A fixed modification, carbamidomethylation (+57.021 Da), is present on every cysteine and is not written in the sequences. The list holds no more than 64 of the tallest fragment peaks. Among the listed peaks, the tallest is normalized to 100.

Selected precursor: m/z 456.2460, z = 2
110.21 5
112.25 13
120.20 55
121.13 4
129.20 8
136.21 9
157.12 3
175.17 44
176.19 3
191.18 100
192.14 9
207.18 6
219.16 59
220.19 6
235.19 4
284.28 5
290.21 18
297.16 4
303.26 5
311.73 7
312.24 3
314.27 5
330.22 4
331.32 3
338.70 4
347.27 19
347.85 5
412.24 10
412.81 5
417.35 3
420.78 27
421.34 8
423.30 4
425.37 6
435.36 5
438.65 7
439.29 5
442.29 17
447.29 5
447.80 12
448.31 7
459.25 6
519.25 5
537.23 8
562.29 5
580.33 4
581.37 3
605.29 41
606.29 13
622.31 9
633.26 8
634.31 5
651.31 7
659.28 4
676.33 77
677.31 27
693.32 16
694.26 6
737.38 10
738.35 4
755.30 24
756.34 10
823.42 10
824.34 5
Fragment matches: {"y1": 175.17, "y3": 459.25, "y4": 622.31, "y4²⁺": 311.73, "y5": 693.32, "y5²⁺": 347.27, "y6²⁺": 420.78, "b2": 219.16, "b3": 290.21, "b6": 737.38, "y1-H2O": 157.12, "y2-NH3": 314.27, "y3-NH3": 442.29, "y5-NH3": 676.33, "y6-NH3": 823.42, "a2": 191.18, "precursor-H2O²⁺": 447.29, "F immonium": 120.20, "Y immonium": 136.21, "y5-NH3 M+1": 677.31, "y5 M+1": 694.26, "b6 M+1": 738.35, "y6-NH3 M+1": 824.34}
Potential peptides:
1) AFAYQRR | 0.99
PTMs: none
Molecular formula: C41H62N14O10
Calculated mass: 910.4773 Da
Explained intensity: 64%
Backbone bonds with an ion: 5 of 6
Protein: Annexin A2 (ANXA2, P07355)
Position in protein: 72-78
Stretches of unproven order: Q5-R6

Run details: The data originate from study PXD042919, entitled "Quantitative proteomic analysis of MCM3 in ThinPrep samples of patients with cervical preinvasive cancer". Organism of origin: Homo sapiens. Conditions of this sample: material: cervical cytology cells (ThinPrep liquid-based sample); method: Orbitrap Fusion Lumos, DDA. Protein cleavage by trypsin. Fragment masses are of low resolution, good to about 0.5 m/z.